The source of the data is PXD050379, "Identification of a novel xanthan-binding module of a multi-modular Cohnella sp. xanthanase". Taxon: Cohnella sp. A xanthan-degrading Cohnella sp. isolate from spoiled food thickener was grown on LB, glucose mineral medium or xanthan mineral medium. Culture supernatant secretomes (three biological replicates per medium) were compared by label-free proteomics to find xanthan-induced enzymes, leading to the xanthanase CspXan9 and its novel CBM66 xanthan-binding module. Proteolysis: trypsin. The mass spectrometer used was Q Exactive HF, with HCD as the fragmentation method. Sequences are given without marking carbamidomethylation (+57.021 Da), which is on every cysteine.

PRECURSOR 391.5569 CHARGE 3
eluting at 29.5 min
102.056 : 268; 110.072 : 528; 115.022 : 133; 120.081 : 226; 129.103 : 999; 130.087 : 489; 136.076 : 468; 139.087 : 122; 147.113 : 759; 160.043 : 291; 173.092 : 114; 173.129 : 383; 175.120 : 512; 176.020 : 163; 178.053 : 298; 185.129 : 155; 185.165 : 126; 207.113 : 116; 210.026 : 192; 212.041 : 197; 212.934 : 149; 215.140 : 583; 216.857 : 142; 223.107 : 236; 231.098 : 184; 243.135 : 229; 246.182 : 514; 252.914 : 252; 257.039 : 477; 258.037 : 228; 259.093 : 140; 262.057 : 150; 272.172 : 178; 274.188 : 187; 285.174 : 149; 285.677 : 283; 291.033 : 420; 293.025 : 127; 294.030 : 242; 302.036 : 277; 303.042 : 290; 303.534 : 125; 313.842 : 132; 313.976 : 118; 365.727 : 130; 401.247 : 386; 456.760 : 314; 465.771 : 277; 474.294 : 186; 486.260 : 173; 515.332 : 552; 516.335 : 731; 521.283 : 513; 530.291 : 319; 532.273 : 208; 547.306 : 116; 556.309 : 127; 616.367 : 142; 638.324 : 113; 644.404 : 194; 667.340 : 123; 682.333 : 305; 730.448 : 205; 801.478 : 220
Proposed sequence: LEEAGAKVEVK 99%
Formula: C51H89N13O18
Theoretical neutral mass: 1171.6449 Da
Bond coverage: 7 of 10
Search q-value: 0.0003
Observed mass: 1171.649 Da
Order not fixed by the main ion series: G5-K7, V8-E9
Fragment annotation: Imm-E = 102.056 | y1-H2O = 129.103 | y1-NH3 = 130.087 | y1 = 147.113 | a2 = 215.140 | b2 = 243.135 | y2 = 246.182 | y7++ = 365.727 | y8++ = 401.247 | y9-H2O++ = 456.760 | y9++ = 465.771 | y4 = 474.294 | y10-H2O++ = 521.283 | y10++ = 530.291 | y7 = 730.448 | y8 = 801.478